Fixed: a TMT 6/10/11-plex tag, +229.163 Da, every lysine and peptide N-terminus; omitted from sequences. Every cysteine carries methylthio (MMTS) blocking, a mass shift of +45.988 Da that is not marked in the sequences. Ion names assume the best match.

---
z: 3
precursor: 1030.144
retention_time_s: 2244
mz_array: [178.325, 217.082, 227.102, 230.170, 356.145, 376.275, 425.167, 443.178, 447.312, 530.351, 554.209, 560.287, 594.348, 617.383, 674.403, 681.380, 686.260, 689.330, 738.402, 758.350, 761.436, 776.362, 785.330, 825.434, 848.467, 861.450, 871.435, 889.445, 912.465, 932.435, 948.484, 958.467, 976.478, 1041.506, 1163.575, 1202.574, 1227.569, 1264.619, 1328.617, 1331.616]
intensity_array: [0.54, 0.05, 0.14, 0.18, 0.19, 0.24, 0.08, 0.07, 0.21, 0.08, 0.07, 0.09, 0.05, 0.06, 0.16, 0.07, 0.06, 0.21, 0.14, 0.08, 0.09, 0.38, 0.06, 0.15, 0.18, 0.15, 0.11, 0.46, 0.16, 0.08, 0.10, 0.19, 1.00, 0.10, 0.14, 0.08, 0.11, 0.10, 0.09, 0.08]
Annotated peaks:
376.28 → y1 +K
447.31 → y2 +A
594.35 → y3 +M(+15.99)
681.38 → y4 +S
738.40 → y5 +G
825.43 → y6 +S
912.47 → y7 +S
1041.51 → y8 +E
1227.57 → y10 +GE
1328.62 → y11 +T
560.29 → b3 +SEN
689.33 → b4 +E
776.36 → b5 +S
889.45 → b6 +L
976.48 → b7 +S
1202.57 → b9 +PE
1331.62 → b10 +E
530.35 → y3-CH4SO
617.38 → y4-CH4SO
674.40 → y5-CH4SO
761.44 → y6-CH4SO
848.47 → y7-CH4SO
1163.58 → y10-CH4SO
1264.62 → y11-CH4SO
758.35 → b5-H2O
871.44 → b6-H2O
958.47 → b7-H2O
861.45 → a6
948.48 → a7
217.08 → int(ES)
227.10 → int(PE)
356.15 → int(PEE)
443.18 → int(SPEE)
686.26 → int(PEESEN)
230.17 → whole tag
Likeliest peptide: SENESLSPEESENVTGEESSGSM(+15.99)AK
Assignment confidence: 0.99
Other candidates: none
Mods: oxidation on M23; Elemental formula: C118[13C]8H204N30[15N]2O55S; Monoisotopic mass: 3087.4080 Da; Bonds covered: 17 of 24; Source protein: Actin-histidine N-methyltransferase (Setd3, Q91WC0); Residues: 565-589; Protein's organism: Mus musculus; Measured neutral mass: 3087.410 Da; Order not fixed by the main ion series: S1-N3, P8-E9, S11-V14, G16-E17

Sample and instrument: The sample was sourced from Mus musculus. The study asks how the natural compound Corylin delays aging in mice, using proteome, phosphoproteome and lysine acetylome profiling of quadriceps, kidney and liver from male and female mice. Young, aged, and aged Corylin-treated mice are compared, with samples multiplexed by TMT 10-plex labeling alongside a pooled reference channel. These runs are the phosphoproteome part. Sample details: strain: C57BL/6J; material: quadriceps muscle; extract: TiO2 phosphopeptide enrichment (acetyl-lysine flow-through); sex: male; mixed groups: young, aged, aged + Corylin, pooled reference. Peptides were produced with trypsin as the protease. Measured on Orbitrap Fusion Lumos.